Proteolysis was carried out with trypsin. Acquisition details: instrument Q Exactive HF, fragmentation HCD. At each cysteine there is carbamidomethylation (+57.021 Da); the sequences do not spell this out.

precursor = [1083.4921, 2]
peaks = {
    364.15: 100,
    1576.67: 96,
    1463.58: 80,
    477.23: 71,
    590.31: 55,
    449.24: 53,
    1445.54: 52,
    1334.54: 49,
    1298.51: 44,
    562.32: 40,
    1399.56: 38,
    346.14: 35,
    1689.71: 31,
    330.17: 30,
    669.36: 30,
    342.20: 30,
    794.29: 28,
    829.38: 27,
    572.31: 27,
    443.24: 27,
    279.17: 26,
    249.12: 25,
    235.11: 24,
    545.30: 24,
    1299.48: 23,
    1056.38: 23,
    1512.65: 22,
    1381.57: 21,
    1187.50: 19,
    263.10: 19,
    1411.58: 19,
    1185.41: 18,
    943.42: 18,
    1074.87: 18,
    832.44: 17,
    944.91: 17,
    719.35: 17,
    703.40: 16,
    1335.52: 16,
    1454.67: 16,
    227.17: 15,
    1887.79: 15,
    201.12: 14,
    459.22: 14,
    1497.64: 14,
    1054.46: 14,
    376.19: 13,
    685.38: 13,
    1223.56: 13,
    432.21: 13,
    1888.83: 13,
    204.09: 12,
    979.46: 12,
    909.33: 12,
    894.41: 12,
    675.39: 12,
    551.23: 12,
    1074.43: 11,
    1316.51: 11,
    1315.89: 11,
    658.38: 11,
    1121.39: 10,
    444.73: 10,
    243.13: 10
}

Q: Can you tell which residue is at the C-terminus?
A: Leucine or isoleucine, L/I.

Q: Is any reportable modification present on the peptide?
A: Yes. The peptide carries the following: oxidation on M8.

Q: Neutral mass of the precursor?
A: Neutral mass: 2164.970 Da; formula: (m/z − 1.00728) × 2.

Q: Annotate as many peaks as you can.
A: 279.17 (y(2) +FI) | 669.36 (y(5) +KFD) | 829.38 (y(6) +C) | 943.42 (y(7) +N) | 1187.50 (y(9) +DE) | 1334.54 (y(10) +M(+15.99)) | 1463.58 (y(11) +E) | 1576.67 (y(12) +L) | 249.12 (b(2) +FT) | 364.15 (b(3) +D) | 477.23 (b(4) +L) | 590.31 (b(5) +L) | 703.40 (b(6) +L) | 832.44 (b(7) +E) | 1223.56 (b(10) +M(+15.99)DE) | 1497.64 (b(12) +NC) | 1887.79 (b(15) +KFD) | 376.19 (y(3)-H2O) | 1054.46 (y(8)-H2O) | 1316.51 (y(10)-H2O) | 1445.54 (y(11)-H2O) | 346.14 (b(3)-H2O) | 459.22 (b(4)-H2O) | 572.31 (b(5)-H2O) | 685.38 (b(6)-H2O) | 449.24 (a(4)) | 562.32 (a(5)) | 227.17 (int(LL)) | 235.11 (int(FD-CO)) | 243.13 (int(LE)) | 263.10 (int(FD)) | 330.17 (int(TDL)) | 342.20 (int(DLL)) | 443.24 (int(TDLL)) | 551.23 (int(CKFD))

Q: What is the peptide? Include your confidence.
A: FTDLLLEM(+15.99)DENCKFDFI
Probability: 99%

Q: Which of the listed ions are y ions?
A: y2, y5, y6, y7, y9, y10, y11 and y12.